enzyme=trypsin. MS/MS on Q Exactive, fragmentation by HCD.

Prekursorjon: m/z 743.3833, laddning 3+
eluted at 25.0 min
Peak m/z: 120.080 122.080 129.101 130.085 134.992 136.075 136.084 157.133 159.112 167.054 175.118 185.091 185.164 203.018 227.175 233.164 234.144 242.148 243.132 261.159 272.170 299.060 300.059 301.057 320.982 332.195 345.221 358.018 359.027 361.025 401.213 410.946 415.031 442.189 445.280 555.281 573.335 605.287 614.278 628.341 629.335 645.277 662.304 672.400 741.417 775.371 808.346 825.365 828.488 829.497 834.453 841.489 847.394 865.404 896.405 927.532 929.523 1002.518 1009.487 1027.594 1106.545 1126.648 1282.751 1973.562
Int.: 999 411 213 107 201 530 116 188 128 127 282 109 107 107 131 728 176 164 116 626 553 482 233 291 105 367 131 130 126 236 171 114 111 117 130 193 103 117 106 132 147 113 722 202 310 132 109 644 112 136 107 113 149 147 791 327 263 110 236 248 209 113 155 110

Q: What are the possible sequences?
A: FLAITTDCLQLLAYGNQESK
Assignment confidence: 0.85
Close rivals: FLAITTDCLQILAYGNQESK (0.10)
The I/L forms fit the peaks equally well.

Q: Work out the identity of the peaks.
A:
| m/z | ion |
|---|---|
| 120.08 | imm. F |
| 129.10 | y1-H2O |
| 130.09 | y1-NH3 |
| 136.08 | imm. Y |
| 227.18 | LL internal |
| 233.16 | a2 |
| 234.14 | y2 |
| 242.15 | LQ internal |
| 261.16 | b2 |
| 332.20 | b3 |
| 445.28 | b4 |
| 605.29 | y5 |
| 645.28 | y6-NH3 |
| 662.30 | y6 |
| 808.35 | y7-NH3 |
| 825.37 | y7 |
| 847.39 | b8-H2O |
| 865.40 | b8 |
| 896.41 | y8 |
| 1009.49 | y9 |
| 1106.55 | b10 |

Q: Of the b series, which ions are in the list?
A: b2, b3, b4, b8 and b10.

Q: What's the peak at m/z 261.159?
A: Ion: b2. m/z: 261.159. Corresponds to the first 2 residues (FL), charge 1+.

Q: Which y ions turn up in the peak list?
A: y2, y5, y6, y7, y8 and y9.

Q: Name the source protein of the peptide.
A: Junction plakoglobin (Jup, Q02257), residues 284 to 303; number of other genes with the same peptide: 1.